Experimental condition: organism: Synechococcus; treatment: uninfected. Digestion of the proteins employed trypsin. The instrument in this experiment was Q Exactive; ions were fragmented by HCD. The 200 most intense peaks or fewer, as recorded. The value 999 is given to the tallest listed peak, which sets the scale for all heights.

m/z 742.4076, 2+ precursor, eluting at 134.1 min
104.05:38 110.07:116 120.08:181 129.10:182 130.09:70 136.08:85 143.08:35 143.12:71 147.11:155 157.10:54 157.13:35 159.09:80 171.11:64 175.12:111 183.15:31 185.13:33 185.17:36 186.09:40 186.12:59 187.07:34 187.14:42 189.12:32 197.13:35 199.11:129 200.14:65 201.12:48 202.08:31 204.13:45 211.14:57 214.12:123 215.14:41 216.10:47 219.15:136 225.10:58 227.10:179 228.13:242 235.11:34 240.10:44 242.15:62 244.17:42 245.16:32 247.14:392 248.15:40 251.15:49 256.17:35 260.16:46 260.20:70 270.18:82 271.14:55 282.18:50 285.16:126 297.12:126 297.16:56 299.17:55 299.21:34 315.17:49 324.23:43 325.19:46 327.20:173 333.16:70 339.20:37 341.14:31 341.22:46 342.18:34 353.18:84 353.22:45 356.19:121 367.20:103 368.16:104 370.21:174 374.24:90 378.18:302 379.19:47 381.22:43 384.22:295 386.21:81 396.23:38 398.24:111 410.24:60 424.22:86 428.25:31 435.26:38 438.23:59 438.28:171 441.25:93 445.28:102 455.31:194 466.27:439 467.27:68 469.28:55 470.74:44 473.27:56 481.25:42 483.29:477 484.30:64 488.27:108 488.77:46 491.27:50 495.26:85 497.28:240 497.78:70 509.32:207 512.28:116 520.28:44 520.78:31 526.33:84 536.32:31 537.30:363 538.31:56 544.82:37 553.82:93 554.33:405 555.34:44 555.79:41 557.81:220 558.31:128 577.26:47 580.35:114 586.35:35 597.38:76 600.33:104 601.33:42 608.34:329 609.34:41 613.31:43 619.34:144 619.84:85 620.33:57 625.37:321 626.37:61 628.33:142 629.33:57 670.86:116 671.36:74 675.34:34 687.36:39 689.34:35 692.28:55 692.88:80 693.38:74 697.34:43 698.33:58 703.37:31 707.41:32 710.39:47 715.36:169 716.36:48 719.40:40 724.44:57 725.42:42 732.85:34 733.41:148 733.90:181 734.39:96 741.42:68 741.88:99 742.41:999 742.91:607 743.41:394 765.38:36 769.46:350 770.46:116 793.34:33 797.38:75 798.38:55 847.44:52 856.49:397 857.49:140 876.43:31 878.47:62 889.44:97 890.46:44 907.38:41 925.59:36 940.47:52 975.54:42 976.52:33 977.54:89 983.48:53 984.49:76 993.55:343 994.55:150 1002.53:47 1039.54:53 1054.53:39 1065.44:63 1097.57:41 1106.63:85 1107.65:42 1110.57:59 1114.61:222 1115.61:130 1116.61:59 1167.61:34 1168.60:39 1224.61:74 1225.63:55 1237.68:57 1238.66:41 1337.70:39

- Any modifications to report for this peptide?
  Nope.

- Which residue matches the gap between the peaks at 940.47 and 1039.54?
  That is a gap of 99.07, so it matches valine (V) (residue mass 99.07).

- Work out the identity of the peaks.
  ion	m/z
y1+	147.11
y2+	260.20
y3+	374.24
y4+	445.28
y7+	769.46
y8+	856.49
y9+	993.55
y9++	497.28
y10+	1106.63
y10++	553.82
y11+	1237.68
y11++	619.34
y12++	692.88
b2+	247.14
b3+	378.18
b4+	491.27
b5+	628.33
b6+	715.36
b8+	940.47
b8++	470.74
b9+	1039.54
b9++	520.28
b10+	1110.57
b10++	555.79
b11+	1224.61
b12+	1337.70
y1-H2O+	129.10
y1-NH3+	130.09
y4-NH3+	428.25
y9-H2O+	975.54
y9-NH3+	976.52
y9-H2O++	488.27
y10-H2O++	544.82
a2+	219.15
a5+	600.33
a6+	687.36
precursor-H2O++	733.41
precursor++	742.41
internal VAN	285.16
internal QVA	299.17
internal PQV	325.19
internal PQVA	396.23
internal VANI	398.24
immonium M	104.05
immonium H	110.07
immonium F	120.08
b2+ isotope	248.15
b3+ isotope	379.19
y9-H2O++ isotope	488.77
y9++ isotope	497.78
b9++ isotope	520.78
a5+ isotope	601.33
y11++ isotope	619.84
b5+ isotope	629.33
y12++ isotope	693.38
b6+ isotope	716.36
precursor-H2O++ isotope	733.90
precursor++ isotope	742.91
precursor++ 2nd isotope	743.41
y7+ isotope	770.46
y8+ isotope	857.49
y9+ isotope	994.55
y10+ isotope	1107.65
b11+ isotope	1225.63

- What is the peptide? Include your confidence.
  1) VFMLHSPQVANIK	0.99

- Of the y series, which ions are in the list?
  y1, y2, y3, y4, y7, y8, y9, y10, y11 and y12.